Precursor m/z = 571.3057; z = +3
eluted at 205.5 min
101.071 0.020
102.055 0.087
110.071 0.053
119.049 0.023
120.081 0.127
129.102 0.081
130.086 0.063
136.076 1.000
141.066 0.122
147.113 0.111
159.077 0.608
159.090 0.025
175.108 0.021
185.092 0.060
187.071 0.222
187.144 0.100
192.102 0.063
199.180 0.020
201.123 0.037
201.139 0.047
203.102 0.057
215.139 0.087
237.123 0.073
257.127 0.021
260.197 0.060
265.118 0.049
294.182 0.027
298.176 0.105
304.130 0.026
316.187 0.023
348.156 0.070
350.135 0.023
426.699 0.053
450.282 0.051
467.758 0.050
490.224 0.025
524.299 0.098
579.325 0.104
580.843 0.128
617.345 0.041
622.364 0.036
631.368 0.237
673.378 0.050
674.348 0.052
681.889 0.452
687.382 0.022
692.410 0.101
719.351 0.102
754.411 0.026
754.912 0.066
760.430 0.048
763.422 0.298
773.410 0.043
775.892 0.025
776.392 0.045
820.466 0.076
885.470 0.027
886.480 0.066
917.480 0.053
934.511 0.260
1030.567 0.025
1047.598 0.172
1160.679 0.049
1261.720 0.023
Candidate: DAYTTLLNQLERFK
Est. probability: 99%
Elemental formula: C77H122N20O24
Error: +0.7 ppm
Cleavages seen: 12 of 13
Taxon: Homo sapiens
Measured neutral mass: 1710.895 Da
Residues whose order the peaks leave open: D1-A2
Fragment annotation:
101.071 0.020 <imm. Q>
102.055 0.087 <imm. E>
110.071 0.053 <?>
119.049 0.023 <?>
120.081 0.127 <imm. F>
129.102 0.081 <y1-H2O+>
130.086 0.063 <y1-NH3+>
136.076 1.000 <imm. Y>
141.066 0.122 <?>
147.113 0.111 <y1+>
159.077 0.608 <a2+>
159.090 0.025 <?>
175.108 0.021 <internal-TT-CO>
185.092 0.060 <internal-TT-H2O>
187.071 0.222 <b2+>
187.144 0.100 <internal-TL-CO>
192.102 0.063 <?>
199.180 0.020 <?>
201.123 0.037 <?>
201.139 0.047 <?>
203.102 0.057 <internal-TT>
215.139 0.087 <internal-TL>
237.123 0.073 <internal-YT-CO>
257.127 0.021 <?>
260.197 0.060 <?>
265.118 0.049 <internal-YT>
294.182 0.027 <y2+>
298.176 0.105 <internal-TTL-H2O>
304.130 0.026 <?>
316.187 0.023 <internal-TTL>
348.156 0.070 <?>
350.135 0.023 <b3+>
426.699 0.053 <?>
450.282 0.051 <y3+>
467.758 0.050 <y7++>
490.224 0.025 <?>
524.299 0.098 <y8++>
579.325 0.104 <y4+>
580.843 0.128 <y9++>
617.345 0.041 <?>
622.364 0.036 <y10-H2O++>
631.368 0.237 <y10++>
673.378 0.050 <y11-NH3++>
674.348 0.052 <?>
681.889 0.452 <y11++>
687.382 0.022 <?>
692.410 0.101 <y5+>
719.351 0.102 <?>
754.411 0.026 <y12-H2O++>
754.912 0.066 <y12-NH3++>
760.430 0.048 <?>
763.422 0.298 <y12++>
773.410 0.043 <?>
775.892 0.025 <?>
776.392 0.045 <?>
820.466 0.076 <y6+>
885.470 0.027 <?>
886.480 0.066 <?>
917.480 0.053 <y7-NH3+>
934.511 0.260 <y7+>
1030.567 0.025 <y8-NH3+>
1047.598 0.172 <y8+>
1160.679 0.049 <y9+>
1261.720 0.023 <y10+>

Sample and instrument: The sample derives from Homo sapiens. Sample conditions: method: Q Exactive, LC-MS/MS. The proteins had been digested by trypsin. MS/MS fragmentation: HCD.